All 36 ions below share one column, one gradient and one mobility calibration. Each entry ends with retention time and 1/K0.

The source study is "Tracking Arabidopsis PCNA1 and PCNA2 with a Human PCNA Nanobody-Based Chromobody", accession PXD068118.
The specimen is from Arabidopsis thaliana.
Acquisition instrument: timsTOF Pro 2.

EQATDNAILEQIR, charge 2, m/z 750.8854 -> 1/K0 0.970, RT 42.8 min
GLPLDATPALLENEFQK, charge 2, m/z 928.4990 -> 1/K0 1.090, RT 71.0 min
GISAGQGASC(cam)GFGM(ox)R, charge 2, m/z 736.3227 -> 1/K0 0.971, RT 18.4 min
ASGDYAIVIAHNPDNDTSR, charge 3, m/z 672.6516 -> 1/K0 0.845, RT 29.9 min
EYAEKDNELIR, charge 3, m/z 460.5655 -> 1/K0 0.779, RT 17.5 min
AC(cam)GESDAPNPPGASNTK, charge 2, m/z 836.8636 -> 1/K0 1.022, RT 12.6 min
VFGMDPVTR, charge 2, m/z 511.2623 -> 1/K0 0.832, RT 35.8 min
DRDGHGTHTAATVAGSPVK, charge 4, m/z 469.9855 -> 1/K0 0.775, RT 12.3 min
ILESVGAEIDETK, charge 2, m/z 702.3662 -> 1/K0 0.979, RT 36.4 min
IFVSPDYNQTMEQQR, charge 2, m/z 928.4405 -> 1/K0 1.101, RT 36.2 min
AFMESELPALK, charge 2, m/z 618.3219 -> 1/K0 0.909, RT 53.5 min
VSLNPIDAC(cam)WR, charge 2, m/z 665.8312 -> 1/K0 0.936, RT 52.7 min
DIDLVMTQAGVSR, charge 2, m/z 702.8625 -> 1/K0 0.948, RT 47.6 min
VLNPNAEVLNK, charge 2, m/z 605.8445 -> 1/K0 0.904, RT 26.2 min
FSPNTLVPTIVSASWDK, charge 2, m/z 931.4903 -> 1/K0 1.113, RT 72.9 min
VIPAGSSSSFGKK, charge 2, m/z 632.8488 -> 1/K0 0.970, RT 14.6 min
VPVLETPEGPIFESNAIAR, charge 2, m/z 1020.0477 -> 1/K0 1.169, RT 65.3 min
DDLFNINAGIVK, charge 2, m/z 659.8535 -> 1/K0 0.940, RT 63.1 min
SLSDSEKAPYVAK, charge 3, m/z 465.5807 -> 1/K0 0.839, RT 16.4 min
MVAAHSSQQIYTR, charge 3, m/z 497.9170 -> 1/K0 0.786, RT 14.1 min
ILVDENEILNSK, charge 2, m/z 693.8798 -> 1/K0 0.981, RT 44.5 min
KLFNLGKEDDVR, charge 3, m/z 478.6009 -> 1/K0 0.791, RT 25.1 min
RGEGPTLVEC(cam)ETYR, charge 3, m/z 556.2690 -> 1/K0 0.806, RT 22.4 min
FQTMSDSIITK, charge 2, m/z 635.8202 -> 1/K0 0.915, RT 35.6 min
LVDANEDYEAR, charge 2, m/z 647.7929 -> 1/K0 0.920, RT 15.8 min
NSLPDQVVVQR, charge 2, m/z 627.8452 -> 1/K0 0.920, RT 27.5 min
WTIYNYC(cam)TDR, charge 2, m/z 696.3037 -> 1/K0 0.945, RT 40.4 min
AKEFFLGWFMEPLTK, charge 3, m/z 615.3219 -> 1/K0 0.850, RT 77.3 min
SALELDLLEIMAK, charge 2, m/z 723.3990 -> 1/K0 0.999, RT 77.7 min
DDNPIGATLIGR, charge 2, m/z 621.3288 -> 1/K0 0.932, RT 47.4 min
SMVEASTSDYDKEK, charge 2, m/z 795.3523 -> 1/K0 1.080, RT 14.3 min
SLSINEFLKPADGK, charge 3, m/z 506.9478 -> 1/K0 0.850, RT 54.9 min
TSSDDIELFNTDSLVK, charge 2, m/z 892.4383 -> 1/K0 1.071, RT 62.3 min
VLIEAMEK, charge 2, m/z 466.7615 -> 1/K0 0.798, RT 31.1 min
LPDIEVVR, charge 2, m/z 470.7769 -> 1/K0 0.812, RT 41.7 min
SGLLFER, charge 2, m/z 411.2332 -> 1/K0 0.771, RT 37.4 min